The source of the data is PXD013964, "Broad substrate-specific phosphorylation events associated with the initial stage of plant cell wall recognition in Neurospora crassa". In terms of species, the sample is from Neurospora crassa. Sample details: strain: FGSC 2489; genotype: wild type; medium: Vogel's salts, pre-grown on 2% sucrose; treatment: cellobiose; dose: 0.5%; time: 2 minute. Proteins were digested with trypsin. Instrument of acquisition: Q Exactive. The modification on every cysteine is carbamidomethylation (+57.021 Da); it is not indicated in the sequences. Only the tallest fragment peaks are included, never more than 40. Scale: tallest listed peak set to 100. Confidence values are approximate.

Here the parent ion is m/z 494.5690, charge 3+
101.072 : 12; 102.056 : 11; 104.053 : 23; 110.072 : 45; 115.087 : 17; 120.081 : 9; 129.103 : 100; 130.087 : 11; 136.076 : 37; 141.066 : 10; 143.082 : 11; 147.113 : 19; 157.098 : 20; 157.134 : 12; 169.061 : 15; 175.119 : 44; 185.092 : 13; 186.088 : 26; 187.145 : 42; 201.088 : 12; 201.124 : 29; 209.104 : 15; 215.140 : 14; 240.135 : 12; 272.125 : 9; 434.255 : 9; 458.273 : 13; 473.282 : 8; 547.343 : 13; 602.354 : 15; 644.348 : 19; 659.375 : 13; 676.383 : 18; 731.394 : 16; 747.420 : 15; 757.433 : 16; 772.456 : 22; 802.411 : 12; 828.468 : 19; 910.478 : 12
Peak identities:
- 101.072: imm(Q)
- 102.056: imm(E)
- 104.053: imm(M)
- 136.076: imm(Y)
- 157.098: a2
- 175.119: y1
- 185.092: b2
- 272.125: b3
- 434.255: y3
- 547.343: y4
- 676.383: y5
- 747.420: y6
- 910.478: y7
Interpretation: SPSDGQYAELMKR 0.90
Modified residues: none; Molecular formula: C62H100N18O22S; Precursor mass error: -8.7 ppm; Explained intensity: 30%; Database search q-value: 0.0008; Taxon: Neurospora crassa; Measured neutral mass: 1480.685 Da; Stretches of unproven order: S1-P2, D4-Q6, M11-K12